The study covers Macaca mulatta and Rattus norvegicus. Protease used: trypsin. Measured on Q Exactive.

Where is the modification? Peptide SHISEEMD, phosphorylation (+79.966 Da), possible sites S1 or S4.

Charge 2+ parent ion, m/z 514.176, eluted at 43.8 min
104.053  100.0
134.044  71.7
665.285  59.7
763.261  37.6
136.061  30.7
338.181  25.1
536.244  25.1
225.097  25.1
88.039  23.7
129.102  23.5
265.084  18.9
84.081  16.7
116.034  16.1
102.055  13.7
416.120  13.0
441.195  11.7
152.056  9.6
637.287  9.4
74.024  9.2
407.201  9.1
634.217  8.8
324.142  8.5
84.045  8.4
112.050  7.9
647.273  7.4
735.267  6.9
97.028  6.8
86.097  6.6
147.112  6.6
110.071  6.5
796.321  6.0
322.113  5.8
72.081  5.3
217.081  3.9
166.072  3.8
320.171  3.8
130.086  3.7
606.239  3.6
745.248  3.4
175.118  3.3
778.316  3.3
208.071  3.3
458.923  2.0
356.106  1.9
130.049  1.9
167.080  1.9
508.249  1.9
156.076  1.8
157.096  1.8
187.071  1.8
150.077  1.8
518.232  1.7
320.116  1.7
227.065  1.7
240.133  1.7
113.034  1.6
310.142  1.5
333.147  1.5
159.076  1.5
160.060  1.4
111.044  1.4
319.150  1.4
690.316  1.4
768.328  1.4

b(2) at 225.097 and b(3) at 338.181: consistent with S4, not with S1. The position is S4, as in SHIS[Phospho]EEMD.

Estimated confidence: near certain, 99%
Marked peaks: imm(E-H2O) = 84.045, imm(L/I) = 86.097, imm(D) = 88.039, imm(E) = 102.055, imm(M) = 104.053, imm(H) = 110.071, y(1)-H2O = 116.034, y(1) = 134.044, b(2) = 225.097, y(2) = 265.084, b(3)-H2O = 320.171, b(6)-H3PO4++ = 333.147, b(3) = 338.181, b(4)-H3PO4 = 407.201, b(5)-H3PO4 = 536.244, b(5) = 634.217, b(6)-H3PO4 = 665.285, a(6) = 735.267, b(6)-H2O = 745.248, b(6) = 763.261, b(7)-H3PO4 = 796.321